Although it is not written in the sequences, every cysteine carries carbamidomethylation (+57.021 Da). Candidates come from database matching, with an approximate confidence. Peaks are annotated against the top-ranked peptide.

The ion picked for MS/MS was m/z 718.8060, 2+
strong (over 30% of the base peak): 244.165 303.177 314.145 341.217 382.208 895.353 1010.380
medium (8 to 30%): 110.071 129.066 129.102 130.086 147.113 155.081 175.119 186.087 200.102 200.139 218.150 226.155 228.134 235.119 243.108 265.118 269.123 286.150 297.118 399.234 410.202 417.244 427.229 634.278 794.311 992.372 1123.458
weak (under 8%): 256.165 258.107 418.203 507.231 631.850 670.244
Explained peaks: y1 = 175.119, y2 = 303.177, y3 = 418.203, y5 = 634.278, y6 = 794.311, y7 = 895.353, y8 = 1010.380, y9 = 1123.458, b2 = 129.066, b3 = 200.102, b4 = 314.145, b5 = 427.229, y2-NH3 = 286.150, y8-H2O = 992.372, b4-NH3 = 297.118, b5-NH3 = 410.202, a5 = 399.234, AN internal = 186.087, NI-CO internal = 200.139, NI internal = 228.134, GAN internal = 243.108
Match: AGANIDTCSEDQR
Probability correct: 0.99
Error: -1.6 ppm; Intensity explained: 60%; Species: Homo sapiens; Neutral mass: 1435.597 Da

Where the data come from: Sample from Homo sapiens. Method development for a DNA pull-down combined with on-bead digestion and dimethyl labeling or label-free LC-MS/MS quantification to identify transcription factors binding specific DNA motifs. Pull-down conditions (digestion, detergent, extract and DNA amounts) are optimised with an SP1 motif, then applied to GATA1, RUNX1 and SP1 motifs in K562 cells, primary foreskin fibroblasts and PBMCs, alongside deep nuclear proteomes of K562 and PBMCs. Fragmented by HCD.